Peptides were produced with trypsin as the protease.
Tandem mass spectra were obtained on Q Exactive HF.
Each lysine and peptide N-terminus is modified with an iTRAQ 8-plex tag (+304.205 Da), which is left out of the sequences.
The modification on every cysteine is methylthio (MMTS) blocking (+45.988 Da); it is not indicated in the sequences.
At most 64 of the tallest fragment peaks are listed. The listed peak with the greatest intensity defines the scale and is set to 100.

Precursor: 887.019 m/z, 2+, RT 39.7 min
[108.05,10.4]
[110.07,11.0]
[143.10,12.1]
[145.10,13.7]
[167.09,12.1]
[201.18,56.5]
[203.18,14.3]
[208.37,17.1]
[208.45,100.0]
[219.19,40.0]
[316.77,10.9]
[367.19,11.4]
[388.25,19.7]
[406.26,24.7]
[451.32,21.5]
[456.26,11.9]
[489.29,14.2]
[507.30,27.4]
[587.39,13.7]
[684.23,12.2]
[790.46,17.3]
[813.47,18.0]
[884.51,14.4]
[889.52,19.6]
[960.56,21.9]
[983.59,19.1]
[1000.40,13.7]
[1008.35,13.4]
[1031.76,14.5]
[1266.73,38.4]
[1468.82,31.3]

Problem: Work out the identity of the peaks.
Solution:
406.26,b1
451.32,y1
489.29,b2-H2O
507.30,b2
790.46,b5
813.47,y4
884.51,y5
889.52,b6
960.56,b7
1266.73,y9

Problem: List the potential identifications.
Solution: TTPSVVAFSQK
Conf.: 0.99

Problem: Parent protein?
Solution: Heat shock 70 kDa protein, mitochondrial (LOC123070845, A0A9R1JV72), residues 85 to 95 (shared; other genes: 5).

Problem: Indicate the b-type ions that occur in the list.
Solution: b1, b2, b5, b6 and b7.

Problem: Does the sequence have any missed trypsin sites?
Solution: None present.